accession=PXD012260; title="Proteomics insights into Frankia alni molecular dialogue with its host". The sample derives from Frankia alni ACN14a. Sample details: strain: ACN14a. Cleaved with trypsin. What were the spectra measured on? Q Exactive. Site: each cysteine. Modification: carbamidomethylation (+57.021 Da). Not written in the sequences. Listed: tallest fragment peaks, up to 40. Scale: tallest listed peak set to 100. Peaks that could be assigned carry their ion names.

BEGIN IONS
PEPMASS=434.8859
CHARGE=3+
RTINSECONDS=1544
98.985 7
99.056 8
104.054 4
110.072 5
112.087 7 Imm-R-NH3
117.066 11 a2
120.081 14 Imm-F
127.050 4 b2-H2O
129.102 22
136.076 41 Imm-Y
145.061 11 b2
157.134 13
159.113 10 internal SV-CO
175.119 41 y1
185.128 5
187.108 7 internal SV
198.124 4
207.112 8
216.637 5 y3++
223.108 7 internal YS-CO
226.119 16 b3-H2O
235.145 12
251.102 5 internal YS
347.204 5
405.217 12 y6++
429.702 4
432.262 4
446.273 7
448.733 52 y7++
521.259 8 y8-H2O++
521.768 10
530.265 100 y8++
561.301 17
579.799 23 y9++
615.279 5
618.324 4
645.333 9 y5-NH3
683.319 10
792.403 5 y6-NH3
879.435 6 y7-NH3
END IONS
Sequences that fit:
- GSVYSFTETRR	confident, 99%
Modified residues: none; Chemical formula: C56H87N17O19; Intensity explained: 72%; Bond coverage: 6 of 10; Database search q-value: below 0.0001; From protein: DUF35 domain-containing protein (FRAAL0408, Q0RTL5); Species: Frankia alni; Residues whose order the peaks leave open: G1-S2, F6-E8, T9-R10